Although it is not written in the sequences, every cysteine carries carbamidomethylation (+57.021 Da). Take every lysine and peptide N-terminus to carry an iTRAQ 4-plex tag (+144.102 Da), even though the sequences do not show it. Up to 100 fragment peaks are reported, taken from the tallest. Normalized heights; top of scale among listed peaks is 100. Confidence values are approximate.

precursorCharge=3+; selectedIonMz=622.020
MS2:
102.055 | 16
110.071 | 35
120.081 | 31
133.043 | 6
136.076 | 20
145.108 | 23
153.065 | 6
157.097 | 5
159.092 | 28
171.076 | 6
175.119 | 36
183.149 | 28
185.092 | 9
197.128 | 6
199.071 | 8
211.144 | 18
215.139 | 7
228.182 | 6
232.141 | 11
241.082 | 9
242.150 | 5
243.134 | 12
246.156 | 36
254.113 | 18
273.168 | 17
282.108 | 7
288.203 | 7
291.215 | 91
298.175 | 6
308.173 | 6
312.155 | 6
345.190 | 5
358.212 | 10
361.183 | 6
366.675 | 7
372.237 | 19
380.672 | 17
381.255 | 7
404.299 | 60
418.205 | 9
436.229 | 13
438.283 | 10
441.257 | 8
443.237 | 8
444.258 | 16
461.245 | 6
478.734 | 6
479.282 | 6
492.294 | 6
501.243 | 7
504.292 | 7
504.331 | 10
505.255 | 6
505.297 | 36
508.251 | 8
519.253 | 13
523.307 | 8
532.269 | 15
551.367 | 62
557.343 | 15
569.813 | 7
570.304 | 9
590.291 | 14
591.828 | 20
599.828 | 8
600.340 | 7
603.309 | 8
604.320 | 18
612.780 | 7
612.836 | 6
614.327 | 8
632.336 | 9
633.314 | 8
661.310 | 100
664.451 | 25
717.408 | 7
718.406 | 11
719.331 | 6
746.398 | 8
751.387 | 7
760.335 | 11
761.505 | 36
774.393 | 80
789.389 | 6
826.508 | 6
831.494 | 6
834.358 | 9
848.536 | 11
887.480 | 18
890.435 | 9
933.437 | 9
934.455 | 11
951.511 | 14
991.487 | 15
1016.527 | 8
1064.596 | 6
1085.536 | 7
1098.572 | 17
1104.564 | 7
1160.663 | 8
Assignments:
- y1, 291.215
- y2, 404.299
- y3, 551.367
- y4, 664.451
- y5, 761.505
- y5++, 381.255
- y6, 848.536
- b1, 273.168
- b2, 372.237
- b3, 532.269
- b4, 661.310
- b5, 774.393
- b6, 887.480
- b7, 1016.527
- b8-H2O, 1085.536
- a4, 633.314
- a5, 746.398
- int(SPL), 298.175
- int(PLF), 358.212
- imm E, 102.055
- imm F, 120.081
- imm C(cam), 133.043
- cleaved tag, 145.108
Rank 1: QVCEIIESPLFLK [near certain, 99%]
Modifications: only the fixed ones
Molecular formula: C80[13C]6H142N18[15N]2O23S
Monoisotopic mass: 1863.0419 Da
Matched intensity: 44%
Protein's organism: Mus musculus
Residues the ladder does not order: none

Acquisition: Derived from Mus musculus. Conditions of this sample: material: sperm; itraq mix: Cmtm4 knockout and wild type. Digest: trypsin. Source instrument: Q Exactive.